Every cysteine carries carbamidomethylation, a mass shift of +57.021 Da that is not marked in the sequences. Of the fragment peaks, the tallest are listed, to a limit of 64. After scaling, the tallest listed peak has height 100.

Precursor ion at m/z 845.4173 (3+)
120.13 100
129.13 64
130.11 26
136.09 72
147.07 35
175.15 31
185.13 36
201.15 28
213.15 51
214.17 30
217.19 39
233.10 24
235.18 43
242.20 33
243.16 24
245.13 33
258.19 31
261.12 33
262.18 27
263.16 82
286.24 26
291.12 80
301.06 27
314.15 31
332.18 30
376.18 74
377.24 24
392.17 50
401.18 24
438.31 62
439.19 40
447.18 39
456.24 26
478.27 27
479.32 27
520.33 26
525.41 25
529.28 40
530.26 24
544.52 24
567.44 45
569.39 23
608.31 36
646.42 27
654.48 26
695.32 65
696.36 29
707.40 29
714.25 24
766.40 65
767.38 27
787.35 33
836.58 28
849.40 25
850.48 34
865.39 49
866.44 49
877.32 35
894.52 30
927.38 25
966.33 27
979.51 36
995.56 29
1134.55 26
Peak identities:
120.13  imm F
129.13  y1-H2O
147.07  y1
263.16  b2
291.12  y3
376.18  b3
377.24  b3 isotope
438.31  y4
447.18  b4
608.31  y6
695.32  y7
696.36  y7 isotope
707.40  b6
766.40  y8
767.38  y8 isotope
850.48  y16^2
894.52  y9
995.56  y10
Peptide matches:
1) FDLAM[Oxidation]LKPFM[Oxidation]PDTTQASGIFSGK, 0.99
Mods: oxidation on M5 and oxidation on M10
Precursor mass error: +2.7 ppm
Bonds covered: 13 of 22
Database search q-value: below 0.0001
Observed mass: 2533.230 Da
Stretches of unproven order: F1-D2, M5-L6, P8-T13, G18-I19, S21-G22

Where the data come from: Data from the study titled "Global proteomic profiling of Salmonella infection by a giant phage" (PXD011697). The origin of the sample is Salmonella phage SPN3US. The protein sample was treated with trypsin for digestion. Data acquired on Orbitrap Fusion Lumos. Fragment masses are of low resolution, good to about 0.5 m/z.